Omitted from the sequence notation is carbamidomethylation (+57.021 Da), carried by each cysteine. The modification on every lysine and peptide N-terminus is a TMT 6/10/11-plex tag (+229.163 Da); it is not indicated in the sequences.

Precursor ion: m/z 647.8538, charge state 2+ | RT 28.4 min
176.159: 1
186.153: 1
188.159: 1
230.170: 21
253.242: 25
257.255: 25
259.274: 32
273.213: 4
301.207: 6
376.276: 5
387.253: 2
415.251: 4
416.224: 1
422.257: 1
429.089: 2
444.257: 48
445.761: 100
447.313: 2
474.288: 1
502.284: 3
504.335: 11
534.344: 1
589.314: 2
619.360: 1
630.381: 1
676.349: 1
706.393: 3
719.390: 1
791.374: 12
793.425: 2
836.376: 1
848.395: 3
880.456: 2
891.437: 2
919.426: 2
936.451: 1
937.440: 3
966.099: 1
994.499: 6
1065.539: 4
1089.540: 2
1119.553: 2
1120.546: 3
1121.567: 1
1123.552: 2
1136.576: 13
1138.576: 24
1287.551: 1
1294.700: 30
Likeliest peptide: ANSSSDGAK
Certainty: secure
Molecular formula: C47[13C]8H93N13[15N]2O20 | Monoisotopic mass: 1293.6930 Da | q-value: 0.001 | From protein: Cortactin (MGAL_10B060792, A0A8B6BP95) | Protein positions: 511-519 | Protein's organism: Mytilus galloprovincialis | Precursor neutral mass: 1293.693 Da
Peak annotations: {"230.170": "intact tag", "273.213": "a1", "301.207": "b1", "376.276": "y1", "387.253": "a2", "415.251": "b2", "447.313": "y2", "474.288": "a3", "502.284": "b3", "504.335": "y3", "589.314": "b4", "619.360": "y4", "676.349": "b5", "706.393": "y5", "791.374": "b6", "793.425": "y6", "848.395": "b7", "880.456": "y7", "891.437": "a8", "919.426": "b8", "994.499": "y8", "1294.700": "parent"}

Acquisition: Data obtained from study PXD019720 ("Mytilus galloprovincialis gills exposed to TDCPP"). Species of origin: Mytilus galloprovincialis. Digestion enzyme: trypsin. Instrument = LTQ Orbitrap Elite.